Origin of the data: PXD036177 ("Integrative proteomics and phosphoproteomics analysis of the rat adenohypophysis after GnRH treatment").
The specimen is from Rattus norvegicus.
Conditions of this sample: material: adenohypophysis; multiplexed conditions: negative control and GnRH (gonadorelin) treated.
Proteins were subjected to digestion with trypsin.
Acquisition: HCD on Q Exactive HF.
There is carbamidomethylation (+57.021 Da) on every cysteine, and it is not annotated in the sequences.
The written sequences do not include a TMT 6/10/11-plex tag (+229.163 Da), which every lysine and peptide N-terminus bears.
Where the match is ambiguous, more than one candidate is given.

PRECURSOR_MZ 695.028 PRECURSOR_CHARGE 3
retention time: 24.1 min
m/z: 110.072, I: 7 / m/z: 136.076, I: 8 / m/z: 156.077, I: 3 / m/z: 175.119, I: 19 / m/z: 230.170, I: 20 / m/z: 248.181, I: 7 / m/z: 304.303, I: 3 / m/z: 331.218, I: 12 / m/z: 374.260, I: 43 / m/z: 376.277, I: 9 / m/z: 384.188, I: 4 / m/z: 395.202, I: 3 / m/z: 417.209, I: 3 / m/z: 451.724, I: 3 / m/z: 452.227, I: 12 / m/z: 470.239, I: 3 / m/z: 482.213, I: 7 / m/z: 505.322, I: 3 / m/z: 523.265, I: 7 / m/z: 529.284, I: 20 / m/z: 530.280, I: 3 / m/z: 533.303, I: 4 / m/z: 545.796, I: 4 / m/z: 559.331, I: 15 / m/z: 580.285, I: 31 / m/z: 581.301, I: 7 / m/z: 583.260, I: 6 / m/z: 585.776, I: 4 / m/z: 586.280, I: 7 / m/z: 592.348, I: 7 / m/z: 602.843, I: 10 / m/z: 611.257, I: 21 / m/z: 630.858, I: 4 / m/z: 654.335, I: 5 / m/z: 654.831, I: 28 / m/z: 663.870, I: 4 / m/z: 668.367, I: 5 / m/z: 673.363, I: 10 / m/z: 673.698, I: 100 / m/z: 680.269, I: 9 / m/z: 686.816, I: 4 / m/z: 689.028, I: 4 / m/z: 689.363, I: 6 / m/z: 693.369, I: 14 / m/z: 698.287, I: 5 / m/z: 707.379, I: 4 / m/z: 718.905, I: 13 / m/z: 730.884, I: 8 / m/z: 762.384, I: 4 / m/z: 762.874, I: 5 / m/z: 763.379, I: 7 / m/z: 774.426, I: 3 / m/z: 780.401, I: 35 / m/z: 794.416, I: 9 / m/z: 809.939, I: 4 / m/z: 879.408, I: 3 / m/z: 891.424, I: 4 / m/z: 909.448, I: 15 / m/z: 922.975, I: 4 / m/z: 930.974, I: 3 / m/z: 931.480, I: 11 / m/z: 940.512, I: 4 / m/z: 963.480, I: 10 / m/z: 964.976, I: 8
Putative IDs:
1. TIDAGCKPYM[Oxidation]APER, probability 90%
Theoretical neutral mass: 2082.0644 Da; Explained intensity: 33%; Protein match: mitogen-activated protein kinase kinase (Map2k6, A0ABK0M3C5); Taxon: Rattus norvegicus; Observed mass: 2082.062 Da
Marked peaks:
- 673.698: parent-CH4SO^3
- 230.170: intact tag
- 175.119: y1
- 559.331: b3
- 331.218: b1
- 602.843: b7^2
- 730.884: y11-CH4SO^2
- 136.076: imm(Y)
- 763.379: y11^2 13C
- 689.363: parent-NH3^3
- 762.874: y11^2
- 384.188: y3-NH3
- 689.028: parent-H2O^3
- 879.408: y7